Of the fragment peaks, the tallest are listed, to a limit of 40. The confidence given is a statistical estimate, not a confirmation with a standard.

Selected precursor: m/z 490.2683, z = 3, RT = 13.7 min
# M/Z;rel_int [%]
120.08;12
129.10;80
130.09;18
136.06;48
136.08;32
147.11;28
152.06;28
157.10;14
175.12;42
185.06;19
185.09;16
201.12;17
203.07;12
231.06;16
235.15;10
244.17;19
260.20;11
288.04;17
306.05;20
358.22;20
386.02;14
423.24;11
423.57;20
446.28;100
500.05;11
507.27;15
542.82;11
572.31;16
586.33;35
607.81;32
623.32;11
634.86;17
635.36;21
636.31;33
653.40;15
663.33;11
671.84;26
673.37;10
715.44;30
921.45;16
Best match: (+42.01)-ASPSLERPEKGAGK (fairly high)
Modified residues: acetylation on the N-terminus
Molecular formula: C62H105N19O22
Share of listed intensity explained: 24%
From protein: KRR1 small subunit processome component homolog (KRR1, Q13601)
Residues: 2-15
Species: Homo sapiens
Observed mass: 1467.783 Da
Identified fragments: 129.10 (y1-H2O) | 130.09 (y1-NH3) | 147.11 (y1) | 542.82 (y10²⁺) | 572.31 (y6-NH3) | 586.33 (y11²⁺) | 634.86 (y12²⁺) | 635.36 (y12²⁺+i)

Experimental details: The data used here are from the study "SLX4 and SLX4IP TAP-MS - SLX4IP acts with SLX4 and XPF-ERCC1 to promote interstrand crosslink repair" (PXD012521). Species sampled: Homo sapiens. Sample conditions: strain: HEK293T; material: cells; genotype: stable expression of C-terminal SFB-tagged SLX4IP; treatment: untreated; extract: tandem affinity purification (streptavidin and S-protein beads). The sample was digested using trypsin. The measurements used Q Exactive as the mass spectrometer and HCD for fragmentation.